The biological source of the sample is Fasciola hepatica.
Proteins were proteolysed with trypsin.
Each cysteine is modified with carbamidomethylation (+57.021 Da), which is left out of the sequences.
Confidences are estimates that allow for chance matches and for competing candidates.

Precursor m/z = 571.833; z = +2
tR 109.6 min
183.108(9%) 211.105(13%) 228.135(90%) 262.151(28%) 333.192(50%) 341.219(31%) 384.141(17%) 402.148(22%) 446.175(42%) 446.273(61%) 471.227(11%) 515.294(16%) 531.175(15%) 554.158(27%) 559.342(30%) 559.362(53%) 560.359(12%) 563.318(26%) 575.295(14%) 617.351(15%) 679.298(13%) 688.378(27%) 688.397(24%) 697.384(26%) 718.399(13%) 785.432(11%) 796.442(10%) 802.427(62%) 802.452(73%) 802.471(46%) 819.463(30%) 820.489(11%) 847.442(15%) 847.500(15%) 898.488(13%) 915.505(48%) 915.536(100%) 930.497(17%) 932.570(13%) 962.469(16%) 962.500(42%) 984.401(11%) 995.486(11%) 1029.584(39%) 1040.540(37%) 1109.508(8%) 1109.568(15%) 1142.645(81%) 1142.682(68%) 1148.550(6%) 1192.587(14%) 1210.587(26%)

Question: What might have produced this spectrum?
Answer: LNLNELLASR, very strong

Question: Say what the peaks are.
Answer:
915.536 y8+
228.135 b2+
802.452 y7+
446.273 y4+
559.362 y5+
333.192 y3+
1029.584 y9+
341.219 b3+
262.151 y2+
697.384 b6+
563.318 precursor-NH3++
688.397 y6+
515.294 y9++
211.105 b2-NH3+
898.488 y8-NH3+
785.432 y7-NH3+

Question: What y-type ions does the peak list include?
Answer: y2, y3, y4, y5, y6, y7, y8 and y9.

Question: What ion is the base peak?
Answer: m/z 915.536, ion y8+, the last 8 residues (LNELLASR), charge 1+.

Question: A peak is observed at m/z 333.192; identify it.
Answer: Peak at m/z 333.192, assigned y3+: the last 3 residues (ASR), charge 1+.

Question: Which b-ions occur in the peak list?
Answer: b2, b3 and b6.